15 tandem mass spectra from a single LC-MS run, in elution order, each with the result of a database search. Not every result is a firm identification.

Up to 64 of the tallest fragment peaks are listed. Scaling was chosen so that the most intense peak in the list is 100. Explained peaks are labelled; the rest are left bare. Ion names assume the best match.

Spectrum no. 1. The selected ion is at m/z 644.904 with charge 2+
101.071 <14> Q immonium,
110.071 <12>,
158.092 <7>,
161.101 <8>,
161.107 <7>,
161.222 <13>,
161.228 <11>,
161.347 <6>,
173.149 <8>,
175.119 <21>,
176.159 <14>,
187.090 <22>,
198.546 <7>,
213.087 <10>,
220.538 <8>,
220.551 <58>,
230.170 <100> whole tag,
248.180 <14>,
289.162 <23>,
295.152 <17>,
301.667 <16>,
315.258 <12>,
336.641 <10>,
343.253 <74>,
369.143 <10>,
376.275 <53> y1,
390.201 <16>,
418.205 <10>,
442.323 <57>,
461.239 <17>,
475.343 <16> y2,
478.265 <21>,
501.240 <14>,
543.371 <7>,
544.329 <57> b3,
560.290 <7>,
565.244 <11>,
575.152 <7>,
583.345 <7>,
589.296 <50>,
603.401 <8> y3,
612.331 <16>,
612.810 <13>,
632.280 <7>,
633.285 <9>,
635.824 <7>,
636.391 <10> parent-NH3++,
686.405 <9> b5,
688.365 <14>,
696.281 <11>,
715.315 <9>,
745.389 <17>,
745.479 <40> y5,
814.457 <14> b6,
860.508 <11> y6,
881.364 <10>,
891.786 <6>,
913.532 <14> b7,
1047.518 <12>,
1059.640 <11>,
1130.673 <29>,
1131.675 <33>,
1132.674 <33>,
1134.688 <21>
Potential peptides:
- [TMT6plex]-KADAAQVK[TMT6plex] [0.25]
- K[TMT6plex]ADAAQVK[TMT6plex] [0.25]
The site of the modification is ambiguous.

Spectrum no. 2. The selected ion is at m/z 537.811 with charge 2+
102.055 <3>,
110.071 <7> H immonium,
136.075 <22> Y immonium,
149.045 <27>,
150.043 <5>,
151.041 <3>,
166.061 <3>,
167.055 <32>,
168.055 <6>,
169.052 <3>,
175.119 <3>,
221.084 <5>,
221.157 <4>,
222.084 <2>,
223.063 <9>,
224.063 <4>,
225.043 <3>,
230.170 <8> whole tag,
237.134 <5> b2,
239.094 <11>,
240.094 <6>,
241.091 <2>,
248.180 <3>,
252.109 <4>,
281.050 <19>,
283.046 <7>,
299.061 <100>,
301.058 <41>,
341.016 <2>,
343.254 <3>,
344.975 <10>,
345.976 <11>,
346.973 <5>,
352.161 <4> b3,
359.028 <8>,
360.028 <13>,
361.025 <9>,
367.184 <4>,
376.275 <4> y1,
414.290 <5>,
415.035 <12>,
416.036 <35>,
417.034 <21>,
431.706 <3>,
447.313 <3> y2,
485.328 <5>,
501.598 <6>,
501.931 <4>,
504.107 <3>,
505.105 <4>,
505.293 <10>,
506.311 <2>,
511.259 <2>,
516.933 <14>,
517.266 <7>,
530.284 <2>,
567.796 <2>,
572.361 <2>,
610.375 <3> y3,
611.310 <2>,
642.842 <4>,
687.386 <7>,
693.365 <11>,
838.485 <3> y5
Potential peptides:
- VHDLYAK[TMT6plex] [0.65]

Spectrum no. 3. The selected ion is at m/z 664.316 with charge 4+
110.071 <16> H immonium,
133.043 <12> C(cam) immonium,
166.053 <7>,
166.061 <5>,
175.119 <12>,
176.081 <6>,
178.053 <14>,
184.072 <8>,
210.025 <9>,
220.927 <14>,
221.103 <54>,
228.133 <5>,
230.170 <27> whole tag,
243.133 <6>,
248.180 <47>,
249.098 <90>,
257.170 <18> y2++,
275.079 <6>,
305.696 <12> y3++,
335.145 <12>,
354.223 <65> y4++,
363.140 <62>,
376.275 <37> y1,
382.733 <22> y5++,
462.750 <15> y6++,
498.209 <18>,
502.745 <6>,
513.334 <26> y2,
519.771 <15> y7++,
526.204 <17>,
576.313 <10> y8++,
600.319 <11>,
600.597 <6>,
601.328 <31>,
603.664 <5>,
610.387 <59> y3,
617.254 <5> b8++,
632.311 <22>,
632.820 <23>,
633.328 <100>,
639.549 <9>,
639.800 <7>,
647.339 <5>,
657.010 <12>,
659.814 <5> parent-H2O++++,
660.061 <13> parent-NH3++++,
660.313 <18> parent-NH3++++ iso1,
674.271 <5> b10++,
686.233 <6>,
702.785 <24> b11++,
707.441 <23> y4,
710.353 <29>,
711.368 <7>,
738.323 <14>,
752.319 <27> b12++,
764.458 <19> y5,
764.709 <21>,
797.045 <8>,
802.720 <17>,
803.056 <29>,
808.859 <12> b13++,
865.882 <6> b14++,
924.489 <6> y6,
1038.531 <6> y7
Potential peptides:
- [TMT6plex]-EHNYC[Carbamidomethyl]C[Carbamidomethyl]S[Dehydrated]AGGGVINC[Carbamidomethyl]GPPHK[TMT6plex] [0.50]
- [TMT6plex]-E[Dehydrated]HNYC[Carbamidomethyl]C[Carbamidomethyl]SAGGGVINC[Carbamidomethyl]GPPHK[TMT6plex] [0.35]
The site of the modification is ambiguous.

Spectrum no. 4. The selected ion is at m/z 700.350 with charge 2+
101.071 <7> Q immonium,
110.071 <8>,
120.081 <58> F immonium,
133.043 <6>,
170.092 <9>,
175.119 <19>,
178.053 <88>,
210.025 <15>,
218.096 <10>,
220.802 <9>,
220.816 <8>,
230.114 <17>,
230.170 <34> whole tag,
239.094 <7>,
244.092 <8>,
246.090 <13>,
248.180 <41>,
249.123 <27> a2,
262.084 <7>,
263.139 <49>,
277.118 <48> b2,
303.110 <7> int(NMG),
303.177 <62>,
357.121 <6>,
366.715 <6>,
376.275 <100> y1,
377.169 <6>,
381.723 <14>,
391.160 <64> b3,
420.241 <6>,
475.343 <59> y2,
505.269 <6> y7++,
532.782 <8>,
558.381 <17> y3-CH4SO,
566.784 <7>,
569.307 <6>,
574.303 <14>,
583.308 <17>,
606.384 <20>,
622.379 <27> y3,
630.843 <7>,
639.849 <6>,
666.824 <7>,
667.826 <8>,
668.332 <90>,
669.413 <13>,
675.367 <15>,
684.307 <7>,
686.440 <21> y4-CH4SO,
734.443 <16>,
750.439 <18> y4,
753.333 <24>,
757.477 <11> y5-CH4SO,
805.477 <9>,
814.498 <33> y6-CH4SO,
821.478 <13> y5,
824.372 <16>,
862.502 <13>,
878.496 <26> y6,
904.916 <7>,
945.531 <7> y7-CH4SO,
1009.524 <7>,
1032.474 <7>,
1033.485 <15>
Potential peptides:
- FENMGAQM[Oxidation]VK[TMT6plex] [0.55]
- FENM[Oxidation]GAQMVK[TMT6plex] [0.45]
The site of the modification is ambiguous.

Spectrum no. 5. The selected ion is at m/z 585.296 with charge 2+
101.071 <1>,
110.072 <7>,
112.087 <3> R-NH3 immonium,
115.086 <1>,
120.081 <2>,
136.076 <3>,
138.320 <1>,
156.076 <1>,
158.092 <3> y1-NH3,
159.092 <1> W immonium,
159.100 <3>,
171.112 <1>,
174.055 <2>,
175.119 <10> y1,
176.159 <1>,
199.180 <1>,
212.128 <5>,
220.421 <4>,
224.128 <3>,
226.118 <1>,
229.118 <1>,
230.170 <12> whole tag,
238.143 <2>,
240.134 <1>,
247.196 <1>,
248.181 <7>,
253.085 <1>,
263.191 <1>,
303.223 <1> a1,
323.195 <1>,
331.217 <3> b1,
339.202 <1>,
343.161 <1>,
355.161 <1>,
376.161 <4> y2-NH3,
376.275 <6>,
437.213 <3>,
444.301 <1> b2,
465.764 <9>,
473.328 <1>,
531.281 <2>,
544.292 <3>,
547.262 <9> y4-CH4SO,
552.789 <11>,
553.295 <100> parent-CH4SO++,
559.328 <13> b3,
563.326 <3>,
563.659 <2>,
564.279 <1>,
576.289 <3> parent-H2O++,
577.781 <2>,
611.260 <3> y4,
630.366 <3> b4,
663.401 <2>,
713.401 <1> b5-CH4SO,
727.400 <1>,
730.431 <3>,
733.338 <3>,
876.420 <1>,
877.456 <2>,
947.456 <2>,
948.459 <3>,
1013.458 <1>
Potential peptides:
- [TMT6plex]-TLDAM[Oxidation]W[Dioxidation]R [0.90]

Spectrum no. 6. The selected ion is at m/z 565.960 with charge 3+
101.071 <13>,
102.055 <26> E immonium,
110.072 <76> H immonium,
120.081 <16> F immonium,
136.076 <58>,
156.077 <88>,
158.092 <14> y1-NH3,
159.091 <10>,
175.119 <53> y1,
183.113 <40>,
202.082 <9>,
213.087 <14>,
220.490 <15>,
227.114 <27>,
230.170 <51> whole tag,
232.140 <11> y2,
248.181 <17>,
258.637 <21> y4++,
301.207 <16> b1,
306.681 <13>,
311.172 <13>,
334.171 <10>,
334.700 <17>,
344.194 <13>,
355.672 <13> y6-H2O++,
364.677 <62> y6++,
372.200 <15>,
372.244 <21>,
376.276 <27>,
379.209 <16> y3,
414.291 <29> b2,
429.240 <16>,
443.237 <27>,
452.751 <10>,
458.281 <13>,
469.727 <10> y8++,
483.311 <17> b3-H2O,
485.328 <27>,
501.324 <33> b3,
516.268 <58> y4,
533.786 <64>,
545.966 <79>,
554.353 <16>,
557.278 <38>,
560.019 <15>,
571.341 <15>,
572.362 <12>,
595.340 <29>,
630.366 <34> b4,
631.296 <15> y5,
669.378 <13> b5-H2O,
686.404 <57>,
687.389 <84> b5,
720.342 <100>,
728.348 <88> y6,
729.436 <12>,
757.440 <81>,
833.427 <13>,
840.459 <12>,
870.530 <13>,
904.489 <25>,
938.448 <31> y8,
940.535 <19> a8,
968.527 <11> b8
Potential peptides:
- [TMT6plex]-ALSEGAE[Dehydrated]VPDHFGR [0.85]

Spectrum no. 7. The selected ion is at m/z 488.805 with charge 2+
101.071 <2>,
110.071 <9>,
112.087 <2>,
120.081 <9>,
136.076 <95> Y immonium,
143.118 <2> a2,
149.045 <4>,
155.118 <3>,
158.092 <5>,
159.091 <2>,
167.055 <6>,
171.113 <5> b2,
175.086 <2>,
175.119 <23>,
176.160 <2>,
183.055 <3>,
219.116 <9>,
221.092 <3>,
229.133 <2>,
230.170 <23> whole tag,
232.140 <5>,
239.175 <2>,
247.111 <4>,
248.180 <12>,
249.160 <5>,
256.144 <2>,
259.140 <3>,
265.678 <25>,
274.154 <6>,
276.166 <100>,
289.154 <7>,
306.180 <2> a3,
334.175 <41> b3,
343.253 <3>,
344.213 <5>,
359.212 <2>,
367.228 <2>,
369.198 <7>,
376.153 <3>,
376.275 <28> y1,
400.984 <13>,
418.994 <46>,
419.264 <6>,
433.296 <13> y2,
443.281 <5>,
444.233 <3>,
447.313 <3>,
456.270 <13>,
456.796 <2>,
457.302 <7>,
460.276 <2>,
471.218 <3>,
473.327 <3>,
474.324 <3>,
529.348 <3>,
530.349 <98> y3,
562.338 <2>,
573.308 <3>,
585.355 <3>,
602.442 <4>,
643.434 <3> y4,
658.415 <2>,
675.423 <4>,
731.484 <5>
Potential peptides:
- LGYLPGK[TMT6plex] [0.95]

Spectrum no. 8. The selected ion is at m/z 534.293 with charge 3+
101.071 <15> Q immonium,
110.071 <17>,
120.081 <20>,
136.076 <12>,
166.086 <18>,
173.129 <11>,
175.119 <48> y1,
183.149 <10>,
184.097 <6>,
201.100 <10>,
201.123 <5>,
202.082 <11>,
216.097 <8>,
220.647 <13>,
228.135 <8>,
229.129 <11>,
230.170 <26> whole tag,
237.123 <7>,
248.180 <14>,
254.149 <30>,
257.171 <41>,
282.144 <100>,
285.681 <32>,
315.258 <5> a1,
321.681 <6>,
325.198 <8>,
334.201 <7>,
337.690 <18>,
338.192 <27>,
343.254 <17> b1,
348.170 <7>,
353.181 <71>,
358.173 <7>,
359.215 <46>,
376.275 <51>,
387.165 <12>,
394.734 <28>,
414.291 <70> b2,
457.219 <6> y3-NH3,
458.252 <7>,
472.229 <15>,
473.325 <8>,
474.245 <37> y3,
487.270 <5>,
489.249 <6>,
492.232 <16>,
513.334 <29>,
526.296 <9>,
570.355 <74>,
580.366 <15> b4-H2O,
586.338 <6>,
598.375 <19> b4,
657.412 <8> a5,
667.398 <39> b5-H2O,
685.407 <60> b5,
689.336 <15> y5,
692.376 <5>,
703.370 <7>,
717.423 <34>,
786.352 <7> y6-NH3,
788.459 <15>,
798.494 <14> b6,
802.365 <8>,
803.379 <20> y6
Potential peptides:
- [TMT6plex]-LAPSSLNSQPW[Oxidation]R [0.70]

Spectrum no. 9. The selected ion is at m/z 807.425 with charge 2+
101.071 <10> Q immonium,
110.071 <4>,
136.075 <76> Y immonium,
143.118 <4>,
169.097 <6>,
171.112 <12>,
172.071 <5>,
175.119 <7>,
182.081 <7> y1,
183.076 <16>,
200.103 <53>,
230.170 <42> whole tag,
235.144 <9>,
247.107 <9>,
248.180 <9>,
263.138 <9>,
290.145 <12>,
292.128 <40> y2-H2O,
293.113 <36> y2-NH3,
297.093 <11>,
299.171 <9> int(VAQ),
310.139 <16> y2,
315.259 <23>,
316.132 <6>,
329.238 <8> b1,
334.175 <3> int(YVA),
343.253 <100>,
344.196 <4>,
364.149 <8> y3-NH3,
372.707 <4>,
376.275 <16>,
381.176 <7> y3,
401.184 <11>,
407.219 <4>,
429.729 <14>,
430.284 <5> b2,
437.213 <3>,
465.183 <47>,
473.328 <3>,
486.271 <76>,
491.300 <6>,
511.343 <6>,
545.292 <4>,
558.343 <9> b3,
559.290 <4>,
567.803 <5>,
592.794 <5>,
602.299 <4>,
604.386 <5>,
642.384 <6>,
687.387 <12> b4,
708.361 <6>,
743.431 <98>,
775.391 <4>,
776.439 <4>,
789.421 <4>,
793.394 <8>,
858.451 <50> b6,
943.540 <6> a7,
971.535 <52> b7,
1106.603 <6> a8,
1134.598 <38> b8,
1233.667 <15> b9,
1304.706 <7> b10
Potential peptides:
- [TMT6plex]-VTQEGNLYVAQY [0.99]

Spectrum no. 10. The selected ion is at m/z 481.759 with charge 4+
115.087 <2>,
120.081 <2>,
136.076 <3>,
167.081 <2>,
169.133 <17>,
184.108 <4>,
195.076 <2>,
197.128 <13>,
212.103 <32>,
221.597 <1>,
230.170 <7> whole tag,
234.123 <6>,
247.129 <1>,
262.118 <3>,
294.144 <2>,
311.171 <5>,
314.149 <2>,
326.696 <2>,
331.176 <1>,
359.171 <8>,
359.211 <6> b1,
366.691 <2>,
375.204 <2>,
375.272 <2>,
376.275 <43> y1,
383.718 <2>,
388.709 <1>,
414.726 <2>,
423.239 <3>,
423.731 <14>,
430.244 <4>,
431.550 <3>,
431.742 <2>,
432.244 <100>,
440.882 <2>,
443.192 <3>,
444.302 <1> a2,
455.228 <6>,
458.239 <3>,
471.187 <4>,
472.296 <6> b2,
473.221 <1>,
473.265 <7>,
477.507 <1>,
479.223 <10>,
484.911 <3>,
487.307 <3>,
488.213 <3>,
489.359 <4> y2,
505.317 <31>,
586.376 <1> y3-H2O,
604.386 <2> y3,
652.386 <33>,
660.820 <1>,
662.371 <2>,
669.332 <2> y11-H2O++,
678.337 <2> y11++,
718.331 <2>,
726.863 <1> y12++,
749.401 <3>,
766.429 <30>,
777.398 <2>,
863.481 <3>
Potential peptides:
- [TMT6plex]-EIPGAGQLSAEDLK[TMT6plex] with a calcium ion in place of two protons (+37.947 Da) (unlocalised) [0.40]

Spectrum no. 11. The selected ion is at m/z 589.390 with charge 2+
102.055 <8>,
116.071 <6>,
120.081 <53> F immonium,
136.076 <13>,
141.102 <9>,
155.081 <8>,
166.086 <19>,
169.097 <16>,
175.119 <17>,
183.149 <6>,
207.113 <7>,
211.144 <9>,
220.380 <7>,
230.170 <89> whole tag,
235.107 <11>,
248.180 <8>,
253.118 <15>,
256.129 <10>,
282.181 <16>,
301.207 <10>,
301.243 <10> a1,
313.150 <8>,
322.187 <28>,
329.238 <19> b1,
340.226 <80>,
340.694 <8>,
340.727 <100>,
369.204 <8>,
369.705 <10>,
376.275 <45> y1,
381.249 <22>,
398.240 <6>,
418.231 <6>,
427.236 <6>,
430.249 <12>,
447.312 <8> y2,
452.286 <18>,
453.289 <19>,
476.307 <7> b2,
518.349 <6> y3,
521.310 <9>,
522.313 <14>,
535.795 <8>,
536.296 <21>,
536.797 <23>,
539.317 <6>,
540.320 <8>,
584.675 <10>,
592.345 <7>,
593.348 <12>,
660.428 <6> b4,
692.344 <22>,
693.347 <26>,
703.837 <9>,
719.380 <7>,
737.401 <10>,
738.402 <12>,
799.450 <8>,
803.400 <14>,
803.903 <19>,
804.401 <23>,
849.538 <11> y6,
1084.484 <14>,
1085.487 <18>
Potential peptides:
- [TMT6plex]-VFLAAAK[TMT6plex] [0.50]

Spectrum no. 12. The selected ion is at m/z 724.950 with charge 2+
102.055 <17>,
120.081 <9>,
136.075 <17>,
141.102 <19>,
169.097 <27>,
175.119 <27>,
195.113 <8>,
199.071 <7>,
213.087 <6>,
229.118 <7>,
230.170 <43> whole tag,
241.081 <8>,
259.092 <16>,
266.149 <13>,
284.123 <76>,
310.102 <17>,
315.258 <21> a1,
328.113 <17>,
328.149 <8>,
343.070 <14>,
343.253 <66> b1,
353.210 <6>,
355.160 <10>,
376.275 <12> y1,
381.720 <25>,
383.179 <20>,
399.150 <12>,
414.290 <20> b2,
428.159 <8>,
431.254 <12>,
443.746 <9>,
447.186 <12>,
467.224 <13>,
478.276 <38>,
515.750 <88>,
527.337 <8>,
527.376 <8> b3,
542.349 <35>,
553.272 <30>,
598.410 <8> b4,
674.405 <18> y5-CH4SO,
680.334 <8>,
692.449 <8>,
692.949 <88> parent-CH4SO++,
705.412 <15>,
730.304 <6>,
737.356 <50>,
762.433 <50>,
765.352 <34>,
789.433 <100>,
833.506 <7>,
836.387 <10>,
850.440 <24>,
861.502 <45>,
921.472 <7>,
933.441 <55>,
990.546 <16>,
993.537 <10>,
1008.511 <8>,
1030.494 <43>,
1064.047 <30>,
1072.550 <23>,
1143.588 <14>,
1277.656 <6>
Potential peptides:
- [TMT6plex]-IAIALSM[Oxidation]AGK[TMT6plex] [0.40]

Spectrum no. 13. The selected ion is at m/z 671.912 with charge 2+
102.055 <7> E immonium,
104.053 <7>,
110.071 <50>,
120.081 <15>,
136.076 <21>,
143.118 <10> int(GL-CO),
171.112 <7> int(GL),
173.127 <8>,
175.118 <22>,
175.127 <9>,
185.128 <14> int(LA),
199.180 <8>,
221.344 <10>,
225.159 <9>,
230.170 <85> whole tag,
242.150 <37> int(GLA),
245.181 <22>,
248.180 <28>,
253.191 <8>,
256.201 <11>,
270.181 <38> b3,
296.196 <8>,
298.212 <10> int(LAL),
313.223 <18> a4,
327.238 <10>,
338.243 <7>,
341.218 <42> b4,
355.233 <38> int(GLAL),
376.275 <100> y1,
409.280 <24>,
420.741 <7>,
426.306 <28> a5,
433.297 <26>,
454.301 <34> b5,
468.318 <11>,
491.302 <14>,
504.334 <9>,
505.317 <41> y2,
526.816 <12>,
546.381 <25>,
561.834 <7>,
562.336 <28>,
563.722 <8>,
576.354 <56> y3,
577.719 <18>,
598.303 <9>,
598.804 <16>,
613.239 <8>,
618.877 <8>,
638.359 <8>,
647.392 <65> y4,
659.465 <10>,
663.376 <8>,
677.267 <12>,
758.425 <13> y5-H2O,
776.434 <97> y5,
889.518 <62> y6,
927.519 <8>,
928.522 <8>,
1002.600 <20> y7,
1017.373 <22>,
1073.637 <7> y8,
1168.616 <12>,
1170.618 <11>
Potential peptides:
- VGLALIEAAEK[TMT6plex] [0.99]

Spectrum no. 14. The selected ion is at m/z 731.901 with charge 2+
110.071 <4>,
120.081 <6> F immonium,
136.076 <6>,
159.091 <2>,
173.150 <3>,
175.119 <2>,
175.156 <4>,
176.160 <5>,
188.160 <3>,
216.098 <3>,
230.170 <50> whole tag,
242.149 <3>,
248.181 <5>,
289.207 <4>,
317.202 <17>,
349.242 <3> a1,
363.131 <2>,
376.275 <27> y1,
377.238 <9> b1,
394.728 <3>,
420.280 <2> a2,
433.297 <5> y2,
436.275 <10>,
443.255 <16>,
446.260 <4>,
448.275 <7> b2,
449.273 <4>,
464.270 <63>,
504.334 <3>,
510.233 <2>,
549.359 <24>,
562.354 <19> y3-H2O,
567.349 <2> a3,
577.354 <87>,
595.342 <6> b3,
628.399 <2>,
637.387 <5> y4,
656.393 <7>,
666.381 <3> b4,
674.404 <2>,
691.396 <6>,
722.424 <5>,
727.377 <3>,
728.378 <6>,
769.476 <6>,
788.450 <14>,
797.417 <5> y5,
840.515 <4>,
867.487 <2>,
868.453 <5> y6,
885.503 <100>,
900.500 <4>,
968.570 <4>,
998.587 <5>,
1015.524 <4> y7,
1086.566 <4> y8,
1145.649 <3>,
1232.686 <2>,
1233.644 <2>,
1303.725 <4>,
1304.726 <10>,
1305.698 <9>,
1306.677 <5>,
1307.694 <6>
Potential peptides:
- [TMT6plex]-FAFAC[Carbamidomethyl]GFGK[TMT6plex] [0.90]

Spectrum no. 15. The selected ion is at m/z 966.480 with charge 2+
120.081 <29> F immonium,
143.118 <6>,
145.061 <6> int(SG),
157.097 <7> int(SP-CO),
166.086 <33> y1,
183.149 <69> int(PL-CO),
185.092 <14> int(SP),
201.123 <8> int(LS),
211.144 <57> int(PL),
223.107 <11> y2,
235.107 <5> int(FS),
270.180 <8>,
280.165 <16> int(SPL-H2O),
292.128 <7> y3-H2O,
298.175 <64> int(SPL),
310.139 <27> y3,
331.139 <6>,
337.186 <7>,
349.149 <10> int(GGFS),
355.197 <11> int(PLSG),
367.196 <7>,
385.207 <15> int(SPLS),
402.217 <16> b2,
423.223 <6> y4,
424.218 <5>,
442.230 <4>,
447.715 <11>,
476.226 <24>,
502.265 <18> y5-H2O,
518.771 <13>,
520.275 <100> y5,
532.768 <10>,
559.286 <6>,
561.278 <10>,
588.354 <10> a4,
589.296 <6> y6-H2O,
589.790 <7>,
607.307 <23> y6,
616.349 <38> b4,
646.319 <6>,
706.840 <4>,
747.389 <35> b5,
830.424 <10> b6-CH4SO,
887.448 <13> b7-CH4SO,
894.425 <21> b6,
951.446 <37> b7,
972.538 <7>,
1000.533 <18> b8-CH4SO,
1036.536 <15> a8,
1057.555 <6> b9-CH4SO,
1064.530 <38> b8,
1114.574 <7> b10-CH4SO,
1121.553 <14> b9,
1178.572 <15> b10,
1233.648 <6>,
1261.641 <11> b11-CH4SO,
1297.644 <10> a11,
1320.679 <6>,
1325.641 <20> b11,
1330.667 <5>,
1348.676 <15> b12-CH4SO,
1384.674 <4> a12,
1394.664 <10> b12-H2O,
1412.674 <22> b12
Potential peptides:
- [TMT6plex]-GDTIMM[Oxidation]GIGGFSPLSGF [0.98]

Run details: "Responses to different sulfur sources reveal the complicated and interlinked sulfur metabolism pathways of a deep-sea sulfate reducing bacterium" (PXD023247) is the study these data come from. Source organism: Oceanidesulfovibrio marinus. Experimental condition: run type: fraction series; strain: CS1; material: cells. The sample was digested using trypsin. Instrument: Q Exactive Plus, HCD.